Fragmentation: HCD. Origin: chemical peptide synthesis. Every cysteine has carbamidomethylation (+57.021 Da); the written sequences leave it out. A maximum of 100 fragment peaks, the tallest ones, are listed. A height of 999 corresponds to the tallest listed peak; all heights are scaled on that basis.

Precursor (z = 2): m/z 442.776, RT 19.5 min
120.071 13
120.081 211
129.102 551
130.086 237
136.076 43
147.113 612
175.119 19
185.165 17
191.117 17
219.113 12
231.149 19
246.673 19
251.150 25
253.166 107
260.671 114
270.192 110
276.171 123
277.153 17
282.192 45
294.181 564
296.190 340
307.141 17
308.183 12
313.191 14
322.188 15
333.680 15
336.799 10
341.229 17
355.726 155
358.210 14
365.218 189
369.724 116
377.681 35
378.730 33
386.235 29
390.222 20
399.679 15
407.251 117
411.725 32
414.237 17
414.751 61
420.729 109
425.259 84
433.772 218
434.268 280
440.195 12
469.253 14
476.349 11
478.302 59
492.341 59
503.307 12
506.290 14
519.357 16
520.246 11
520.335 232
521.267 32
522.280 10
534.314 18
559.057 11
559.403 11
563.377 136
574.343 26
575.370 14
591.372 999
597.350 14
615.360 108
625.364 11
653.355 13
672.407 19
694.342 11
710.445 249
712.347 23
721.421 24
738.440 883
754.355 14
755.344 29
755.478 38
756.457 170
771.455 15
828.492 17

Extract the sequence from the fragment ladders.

Neutral mass 883.537 Da (precursor m/z 442.776, 2+).

Take water plus a proton (19.018) as the start and read the y series from the C-terminus:
y1 147.113: +128.095 = K
y2 294.181: +147.068 = F
y3 365.218: +71.037 = A
y4 478.302: +113.084 = L/I
y5 615.360: +137.058 = H
y6 771.455: +156.095 = R
From the final y ion to the full peptide (MH+): 113.09 = L/I

b series | from N-terminus | start H+ (1.007):
b2 270.192: +269.185 = a gap, perhaps L/I + R
b3 407.251: +137.059 = H
b4 520.335: +113.084 = L/I
b5 591.372: +71.037 = A
b6 738.440: +147.068 = F
From the last b ion to the whole peptide (MH+ - H2O): 128.09 = K

Matched peptide: LRHLAFK. Calculated mass: 883.539 Da. Note that the steps do not separate L from I.

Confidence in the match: almost certain
What each peak is: 120.081 = F immonium; 129.102 = y1-H2O; 130.086 = y1-NH3; 147.113 = y1; 191.117 = internal AF-CO; 219.113 = internal AF; 251.150 = internal HL; 253.166 = b2-NH3; 260.671 = b4^2; 270.192 = b2; 276.171 = y2-H2O; 277.153 = y2-NH3; 294.181 = y2; 296.190 = b5^2; 308.183 = y5^2; 322.188 = internal HLA; 365.218 = y3; 369.724 = b6^2; 386.235 = y6^2; 390.222 = b3-NH3; 407.251 = b3; 433.772 = parent-H2O^2; 434.268 = parent-NH3^2; 469.253 = internal HLAF; 478.302 = y4; 492.341 = a4; 503.307 = b4-NH3; 520.335 = b4; 563.377 = a5; 574.343 = b5-NH3; 591.372 = b5; 615.360 = y5; 710.445 = a6; 721.421 = b6-NH3; 738.440 = b6; 771.455 = y6